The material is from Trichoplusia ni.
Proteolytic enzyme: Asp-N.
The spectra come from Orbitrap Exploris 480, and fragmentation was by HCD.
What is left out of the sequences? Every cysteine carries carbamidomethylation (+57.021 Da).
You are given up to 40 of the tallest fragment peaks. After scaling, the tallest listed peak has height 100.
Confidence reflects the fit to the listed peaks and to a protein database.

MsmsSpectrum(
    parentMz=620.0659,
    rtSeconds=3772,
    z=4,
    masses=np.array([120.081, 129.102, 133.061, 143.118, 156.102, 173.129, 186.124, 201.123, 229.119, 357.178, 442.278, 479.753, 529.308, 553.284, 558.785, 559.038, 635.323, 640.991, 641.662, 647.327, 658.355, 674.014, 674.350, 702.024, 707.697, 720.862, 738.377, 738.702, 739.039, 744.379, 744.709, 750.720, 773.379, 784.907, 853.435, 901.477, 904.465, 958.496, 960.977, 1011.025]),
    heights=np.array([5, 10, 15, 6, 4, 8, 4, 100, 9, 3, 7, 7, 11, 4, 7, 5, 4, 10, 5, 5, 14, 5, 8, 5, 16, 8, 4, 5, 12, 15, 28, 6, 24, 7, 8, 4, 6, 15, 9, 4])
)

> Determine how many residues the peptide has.
22 residues long.

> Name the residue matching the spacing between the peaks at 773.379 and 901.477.
Gap 128.098: lysine (K), residue mass 128.095.

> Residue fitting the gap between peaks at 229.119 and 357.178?
The difference is 128.059, which corresponds to glutamine (Q), residue mass 128.059.

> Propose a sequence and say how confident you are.
DIQTVNTHKFSTFGKDESPLRG (prob. 99%)

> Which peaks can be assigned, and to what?
imm. F at 120.081 | GK internal at 186.124 | a2 at 201.123 | b2 at 229.119 | b3 at 357.178 | y4 at 442.278 | y9²⁺ at 479.753 | y5 at 529.308 | y10²⁺ at 553.284 | y17³⁺ at 640.991 | y12²⁺ at 647.327 | y6 at 658.355 | y18³⁺ at 674.014 | y18³⁺+i at 674.350 | y19³⁺ at 707.697 | y13²⁺ at 720.862 | y7 at 773.379 | y14²⁺ at 784.907 | y15²⁺ at 853.435 | y8 at 901.477 | y9 at 958.496 | y17²⁺ at 960.977

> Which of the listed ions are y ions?
y4, y5, y6, y7, y8, y9, y10, y12, y13, y14, y15, y17, y18 and y19.